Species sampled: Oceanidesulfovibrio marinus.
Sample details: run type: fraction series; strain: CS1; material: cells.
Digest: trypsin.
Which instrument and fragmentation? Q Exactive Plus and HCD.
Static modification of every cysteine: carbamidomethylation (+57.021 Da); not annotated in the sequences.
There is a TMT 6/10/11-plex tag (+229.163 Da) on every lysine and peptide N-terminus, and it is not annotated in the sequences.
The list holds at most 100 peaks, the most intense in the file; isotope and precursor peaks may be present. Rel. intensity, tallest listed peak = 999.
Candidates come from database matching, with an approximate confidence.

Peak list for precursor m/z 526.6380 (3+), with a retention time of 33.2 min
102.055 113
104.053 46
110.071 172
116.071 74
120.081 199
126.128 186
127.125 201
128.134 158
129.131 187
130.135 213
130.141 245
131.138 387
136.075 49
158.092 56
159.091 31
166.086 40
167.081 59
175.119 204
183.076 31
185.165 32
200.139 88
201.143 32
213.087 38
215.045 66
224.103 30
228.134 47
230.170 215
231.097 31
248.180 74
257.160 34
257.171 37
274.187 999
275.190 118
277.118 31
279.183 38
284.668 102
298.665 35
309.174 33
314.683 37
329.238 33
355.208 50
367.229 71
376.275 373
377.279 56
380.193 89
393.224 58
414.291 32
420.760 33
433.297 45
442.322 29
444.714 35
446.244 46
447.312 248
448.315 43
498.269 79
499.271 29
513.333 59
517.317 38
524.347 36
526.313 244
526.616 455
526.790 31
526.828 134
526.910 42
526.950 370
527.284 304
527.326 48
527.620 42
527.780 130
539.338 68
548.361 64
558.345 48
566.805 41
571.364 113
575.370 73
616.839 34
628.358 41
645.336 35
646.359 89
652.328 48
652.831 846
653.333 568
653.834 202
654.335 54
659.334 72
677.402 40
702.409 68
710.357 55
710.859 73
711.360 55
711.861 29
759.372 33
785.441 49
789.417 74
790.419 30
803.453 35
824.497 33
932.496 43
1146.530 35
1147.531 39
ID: VIEMTEAQAK
Confidence: very strong, 99%
Next best: -
PTMs: only the fixed ones; Calculated monoisotopic mass: 1576.8900 Da; Mass error: +1.4 ppm; Matched intensity: 28%; Bond coverage: 9 of 9; Measured neutral mass: 1576.892 Da; Order not shown by the fragments: none
Peak identities: 131.138 [reporter ion] | 376.275 [y1] | 447.312 [y2] | 130.141 [reporter ion] | 230.170 [cleaved tag] | 130.135 [reporter ion] | 127.125 [reporter ion] | 129.131 [reporter ion] | 126.128 [reporter ion] | 128.134 [reporter ion] | 102.055 [Imm-E] | 571.364 [b3] | 575.370 [y3] | 702.409 [b4] | 377.279 [y1 isotope] | 785.441 [b5-H2O] | 558.345 [y3-NH3] | 104.053 [Imm-M] | 932.496 [b6] | 448.315 [y2 isotope] | 803.453 [b5] | 329.238 [b1] | 442.322 [b2]